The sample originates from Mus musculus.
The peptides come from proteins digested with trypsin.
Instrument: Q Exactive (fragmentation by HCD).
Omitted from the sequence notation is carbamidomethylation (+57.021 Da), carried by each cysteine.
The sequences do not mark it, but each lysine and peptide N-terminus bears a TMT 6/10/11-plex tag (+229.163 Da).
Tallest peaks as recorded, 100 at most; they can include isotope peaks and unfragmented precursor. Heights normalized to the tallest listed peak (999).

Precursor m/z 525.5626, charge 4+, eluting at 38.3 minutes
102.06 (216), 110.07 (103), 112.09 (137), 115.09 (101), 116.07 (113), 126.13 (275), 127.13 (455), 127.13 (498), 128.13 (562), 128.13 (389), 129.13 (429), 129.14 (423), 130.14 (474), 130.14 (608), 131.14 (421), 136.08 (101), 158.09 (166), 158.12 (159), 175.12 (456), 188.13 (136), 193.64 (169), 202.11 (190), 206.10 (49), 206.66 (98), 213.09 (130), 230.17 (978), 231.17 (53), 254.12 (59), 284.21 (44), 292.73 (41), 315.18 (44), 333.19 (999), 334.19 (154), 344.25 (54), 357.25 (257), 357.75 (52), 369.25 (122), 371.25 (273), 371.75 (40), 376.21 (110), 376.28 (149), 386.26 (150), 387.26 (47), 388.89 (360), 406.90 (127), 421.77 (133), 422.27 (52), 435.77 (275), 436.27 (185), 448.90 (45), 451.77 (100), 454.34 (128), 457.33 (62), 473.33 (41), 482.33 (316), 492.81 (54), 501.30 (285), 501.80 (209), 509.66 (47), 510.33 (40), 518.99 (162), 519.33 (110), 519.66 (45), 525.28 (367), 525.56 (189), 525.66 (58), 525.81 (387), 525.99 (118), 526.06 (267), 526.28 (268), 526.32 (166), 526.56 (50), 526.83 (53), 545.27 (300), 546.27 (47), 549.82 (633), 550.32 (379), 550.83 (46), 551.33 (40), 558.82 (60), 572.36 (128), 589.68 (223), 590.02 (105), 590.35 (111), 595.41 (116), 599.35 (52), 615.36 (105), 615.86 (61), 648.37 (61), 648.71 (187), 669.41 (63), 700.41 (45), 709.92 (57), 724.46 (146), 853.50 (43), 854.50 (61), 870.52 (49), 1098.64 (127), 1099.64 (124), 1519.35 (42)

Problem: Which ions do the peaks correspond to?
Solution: 175.12 (y1 +R) | 333.19 (y3 +GT) | 545.27 (y5 +PD) | 451.77 (y6++ +K) | 501.30 (y7++ +V) | 558.82 (y8++ +D) | 615.36 (y9++ +L) | 193.64 (b1++ +R) | 371.25 (b4++ +IIE) | 870.52 (b5 +E) | 435.77 (b5++) | 1098.64 (b7 +LD) | 549.82 (b7++) | 599.35 (b8++ +V) | 518.99 (b9+++ +K) | 589.68 (b11+++ +PD) | 158.09 (y1-NH3) | 315.18 (y3-H2O) | 482.33 (b2-NH3) | 595.41 (b3-NH3) | 724.46 (b4-NH3) | 853.50 (b5-NH3) | 525.56 (p++++) | 700.41 (p+++) | 213.09 (int PD) | 457.33 (int VK) | 572.36 (int DVK) | 669.41 (int DVKP) | 102.06 (immonium E) | 112.09 (immonium R-NH3) | 230.17 (intact tag) | 126.13 (reporter ion) | 127.13 (reporter ion) | 127.13 (reporter ion) | 128.13 (reporter ion) | 128.13 (reporter ion) | 129.13 (reporter ion) | 129.14 (reporter ion) | 130.14 (reporter ion) | 130.14 (reporter ion) | 131.14 (reporter ion) | 231.17 (intact tag 13C) | 334.19 (y3 13C) | 371.75 (b4++ 13C) | 436.27 (b5++ 13C) | 501.80 (y7++ 13C) | 519.33 (b9+++ 13C) | 519.66 (b9+++ 13C2) | 525.81 (p++++ 13C) | 526.06 (p++++ 13C2) | 546.27 (y5 13C) | 550.32 (b7++ 13C) | 550.83 (b7++ 13C2) | 551.33 (b7++ 13C3) | 590.02 (b11+++ 13C) | 590.35 (b11+++ 13C2) | 615.86 (y9++ 13C) | 1099.64 (b7 13C)

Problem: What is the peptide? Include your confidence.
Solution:
  RIIEELDVKPDGTR: 99%

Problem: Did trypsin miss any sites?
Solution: Cleavage was missed after R1, for a total of 1.